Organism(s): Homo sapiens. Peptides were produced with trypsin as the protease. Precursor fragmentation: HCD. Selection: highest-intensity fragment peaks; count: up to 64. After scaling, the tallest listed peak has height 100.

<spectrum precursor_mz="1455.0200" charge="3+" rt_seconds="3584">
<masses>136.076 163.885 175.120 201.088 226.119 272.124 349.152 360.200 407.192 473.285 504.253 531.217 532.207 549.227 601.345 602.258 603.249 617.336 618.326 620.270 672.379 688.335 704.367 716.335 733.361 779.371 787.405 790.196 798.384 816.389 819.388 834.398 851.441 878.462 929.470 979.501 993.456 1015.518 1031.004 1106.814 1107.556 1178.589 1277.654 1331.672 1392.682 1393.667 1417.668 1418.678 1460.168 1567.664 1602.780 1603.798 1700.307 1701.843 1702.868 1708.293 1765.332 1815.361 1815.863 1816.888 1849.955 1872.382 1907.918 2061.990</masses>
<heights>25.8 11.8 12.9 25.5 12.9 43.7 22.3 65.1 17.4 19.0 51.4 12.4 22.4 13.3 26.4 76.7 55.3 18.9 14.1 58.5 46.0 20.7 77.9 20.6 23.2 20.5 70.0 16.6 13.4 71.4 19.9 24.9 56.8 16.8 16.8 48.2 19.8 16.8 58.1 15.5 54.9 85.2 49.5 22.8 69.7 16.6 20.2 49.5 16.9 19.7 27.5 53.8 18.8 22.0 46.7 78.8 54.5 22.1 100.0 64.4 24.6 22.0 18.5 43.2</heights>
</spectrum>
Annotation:
175.120 y1
504.253 y4
617.336 y5
704.367 y6
851.441 y7
979.501 y8
1107.556 y9
1178.589 y10
1277.654 y11
1392.682 y12
1031.004 y18++
1765.332 y30++
1815.863 y31++
1872.382 y32++
1907.918 y33++
201.088 b2
272.124 b3
549.227 b5
620.270 b6
733.361 b7
834.398 b8
688.335 y12-NH3++
1602.780 y14-H2O
1603.798 y14-NH3
531.217 b5-H2O
532.207 b5-NH3
602.258 b6-H2O
603.249 b6-NH3
716.335 b7-NH3
816.389 b8-H2O
929.470 b9-H2O
349.152 internal AYN
136.076 imm Y
Peptide call: EAAYNAITLPEEFHDFDQ[Deamidated]PLPDLDDIDVAQQFSLNQSR - 55%; alternatively EAAYNAITLPEEFHDFDQPLPDLDDIDVAQQFSLNQSR selected as M+1 - 35%
Source protein: Double-strand-break repair protein rad21 homolog (RAD21, O60216)
Residues: 102-139
Taxon: Homo sapiens